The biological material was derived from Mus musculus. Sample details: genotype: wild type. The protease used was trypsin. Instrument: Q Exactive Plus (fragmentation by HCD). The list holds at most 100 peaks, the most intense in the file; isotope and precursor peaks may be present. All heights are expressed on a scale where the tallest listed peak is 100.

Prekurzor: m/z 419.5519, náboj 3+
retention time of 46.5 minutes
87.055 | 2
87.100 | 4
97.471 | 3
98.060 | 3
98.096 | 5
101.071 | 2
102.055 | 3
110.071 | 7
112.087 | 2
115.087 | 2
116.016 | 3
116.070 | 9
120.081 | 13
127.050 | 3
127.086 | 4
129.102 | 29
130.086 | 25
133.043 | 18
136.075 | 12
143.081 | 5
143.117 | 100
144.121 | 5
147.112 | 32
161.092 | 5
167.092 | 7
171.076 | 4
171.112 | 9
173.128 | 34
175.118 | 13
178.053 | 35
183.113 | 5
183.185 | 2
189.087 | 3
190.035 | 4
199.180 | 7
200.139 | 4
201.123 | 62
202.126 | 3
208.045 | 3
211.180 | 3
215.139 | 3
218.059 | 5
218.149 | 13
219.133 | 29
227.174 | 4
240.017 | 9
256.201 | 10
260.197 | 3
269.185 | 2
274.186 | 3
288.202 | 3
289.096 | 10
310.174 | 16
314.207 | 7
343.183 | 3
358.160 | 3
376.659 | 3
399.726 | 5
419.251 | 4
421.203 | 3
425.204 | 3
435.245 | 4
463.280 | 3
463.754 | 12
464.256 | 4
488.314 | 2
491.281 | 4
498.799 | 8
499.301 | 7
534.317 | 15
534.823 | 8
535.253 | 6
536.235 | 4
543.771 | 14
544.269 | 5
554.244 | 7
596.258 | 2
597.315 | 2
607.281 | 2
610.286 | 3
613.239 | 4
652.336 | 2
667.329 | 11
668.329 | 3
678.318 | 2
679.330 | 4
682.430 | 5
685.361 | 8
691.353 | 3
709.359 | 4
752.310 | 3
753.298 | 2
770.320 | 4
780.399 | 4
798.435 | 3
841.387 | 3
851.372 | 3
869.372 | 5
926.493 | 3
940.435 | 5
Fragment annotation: 147.112 is y1 +K, 218.149 is y2 +A, 491.281 is y5 +SSV, 685.361 is y6 +H[Carbamidomethyl], 343.183 is y6 2+, 399.726 is y7 2+ +I, 435.245 is y8 2+ +A, 463.754 is y9 2+ +G, 543.771 is y10 2+ +C[Carbamidomethyl], 171.112 is b2 +GL, 940.435 is b9, 129.102 is y1-H2O, 130.086 is y1-NH3, 200.139 is y2-H2O, 201.123 is y2-NH3, 535.253 is y10-NH3 2+, 143.117 is a2, 289.096 is internal-C[Carbamidomethyl]GA, 110.071 is H immonium, 133.043 is C(cam) immonium, 144.121 is a2 13C, 202.126 is y2-NH3 13C, 464.256 is y9 2+ 13C, 544.269 is y10 2+ 13C
Assignment: GLC[Carbamidomethyl]GAIH[Carbamidomethyl]SSVAK, probability 75%
Precursor neutral mass: 1255.634 Da